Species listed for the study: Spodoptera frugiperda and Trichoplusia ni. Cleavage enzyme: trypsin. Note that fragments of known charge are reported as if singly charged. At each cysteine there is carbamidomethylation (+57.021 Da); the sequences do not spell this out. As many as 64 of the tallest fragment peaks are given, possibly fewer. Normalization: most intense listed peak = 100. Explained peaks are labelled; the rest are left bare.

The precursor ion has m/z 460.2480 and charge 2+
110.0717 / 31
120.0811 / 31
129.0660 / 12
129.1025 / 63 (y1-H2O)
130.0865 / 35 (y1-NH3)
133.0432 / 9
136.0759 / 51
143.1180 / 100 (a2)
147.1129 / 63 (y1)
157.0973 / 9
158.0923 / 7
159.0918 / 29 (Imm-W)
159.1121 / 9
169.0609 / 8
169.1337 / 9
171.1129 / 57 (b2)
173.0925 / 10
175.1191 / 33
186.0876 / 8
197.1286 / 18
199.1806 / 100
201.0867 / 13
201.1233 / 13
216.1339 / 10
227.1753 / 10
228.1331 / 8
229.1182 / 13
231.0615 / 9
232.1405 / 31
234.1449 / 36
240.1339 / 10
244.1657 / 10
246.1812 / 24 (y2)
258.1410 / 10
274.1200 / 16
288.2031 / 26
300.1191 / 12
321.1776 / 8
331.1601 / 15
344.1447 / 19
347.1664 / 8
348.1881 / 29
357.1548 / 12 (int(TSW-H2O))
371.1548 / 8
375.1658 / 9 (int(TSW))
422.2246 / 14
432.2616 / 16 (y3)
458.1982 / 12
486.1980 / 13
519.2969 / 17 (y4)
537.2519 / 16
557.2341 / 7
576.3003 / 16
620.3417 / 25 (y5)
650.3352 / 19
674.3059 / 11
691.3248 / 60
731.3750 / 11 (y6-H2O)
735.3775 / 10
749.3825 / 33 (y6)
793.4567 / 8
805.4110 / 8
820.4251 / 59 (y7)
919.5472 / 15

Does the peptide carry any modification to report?
No reportable modification.

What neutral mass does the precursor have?
In daltons, 918.481, from (m/z − 1.00728) × 2.

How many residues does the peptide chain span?
8 residues.

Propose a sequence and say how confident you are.
VAETSWVK
Probability: 99%

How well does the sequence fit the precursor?
Referenced to the computed m/z of 460.2478, the error is +0.4 ppm.